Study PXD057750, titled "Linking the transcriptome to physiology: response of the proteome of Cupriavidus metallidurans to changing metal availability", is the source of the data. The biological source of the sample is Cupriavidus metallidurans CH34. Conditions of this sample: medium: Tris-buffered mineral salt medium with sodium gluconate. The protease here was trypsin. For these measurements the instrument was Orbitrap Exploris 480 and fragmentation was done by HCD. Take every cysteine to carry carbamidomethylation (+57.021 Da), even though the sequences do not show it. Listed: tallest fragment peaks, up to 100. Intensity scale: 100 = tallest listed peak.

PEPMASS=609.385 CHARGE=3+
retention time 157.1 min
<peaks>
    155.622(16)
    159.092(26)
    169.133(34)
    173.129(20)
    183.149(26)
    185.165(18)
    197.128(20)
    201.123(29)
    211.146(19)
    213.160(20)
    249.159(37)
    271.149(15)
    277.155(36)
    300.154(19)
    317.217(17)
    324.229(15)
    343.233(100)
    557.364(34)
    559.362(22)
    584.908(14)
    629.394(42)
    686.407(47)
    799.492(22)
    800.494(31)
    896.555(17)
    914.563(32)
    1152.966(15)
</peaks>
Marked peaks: {"y3": 343.23, "y5": 557.36, "y6": 686.41, "y7": 799.49, "b2": 277.16, "b8": 914.56, "b8-H2O": 896.56, "a2": 249.16, "internal PV-CO": 169.13, "internal LS-CO": 173.13, "internal PV": 197.13, "internal LS": 201.12, "internal PLL": 324.23}
Match: IYVKPLLSLIETLPVK
How sure: 90%
Modified residues: none; Elemental formula: C89H152N18O22; Calculated monoisotopic mass: 1825.1329 Da; Bond coverage: 6 of 15; Precursor neutral mass: 1825.133 Da; Order not shown by the fragments: I1-Y2, V3-S8, T12-L13, P14-K16